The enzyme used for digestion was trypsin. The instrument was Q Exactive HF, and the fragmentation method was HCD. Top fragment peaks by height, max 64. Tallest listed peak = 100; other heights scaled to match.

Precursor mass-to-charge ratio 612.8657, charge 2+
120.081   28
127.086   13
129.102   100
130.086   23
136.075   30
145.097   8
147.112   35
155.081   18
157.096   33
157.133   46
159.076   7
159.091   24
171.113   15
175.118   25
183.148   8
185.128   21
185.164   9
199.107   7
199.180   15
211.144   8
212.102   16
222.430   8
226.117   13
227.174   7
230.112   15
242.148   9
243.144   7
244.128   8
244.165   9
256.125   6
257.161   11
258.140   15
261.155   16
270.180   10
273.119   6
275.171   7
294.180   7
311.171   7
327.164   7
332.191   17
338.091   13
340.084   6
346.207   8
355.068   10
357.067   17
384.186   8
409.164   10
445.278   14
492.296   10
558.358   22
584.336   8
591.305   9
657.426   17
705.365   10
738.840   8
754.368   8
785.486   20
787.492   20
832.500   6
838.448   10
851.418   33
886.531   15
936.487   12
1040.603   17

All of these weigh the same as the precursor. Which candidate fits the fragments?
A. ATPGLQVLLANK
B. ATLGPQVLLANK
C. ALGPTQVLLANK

Option C: ALGPTQVLLANK.

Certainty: 99%
Annotation: 129.10 is y1-18 | 130.09 is y1-17 | 147.11 is y1 | 157.13 is a2 | 185.13 is b2 | 242.15 is b3 | 243.14 is y2-18 | 244.13 is y2-17 | 261.16 is y2 | 327.16 is int. PTQ | 332.19 is y3 | 384.19 is int. GPTQ | 445.28 is y4 | 492.30 is y9^2 | 558.36 is y5 | 657.43 is y6 | 785.49 is y7 | 886.53 is y8 | 1040.60 is y10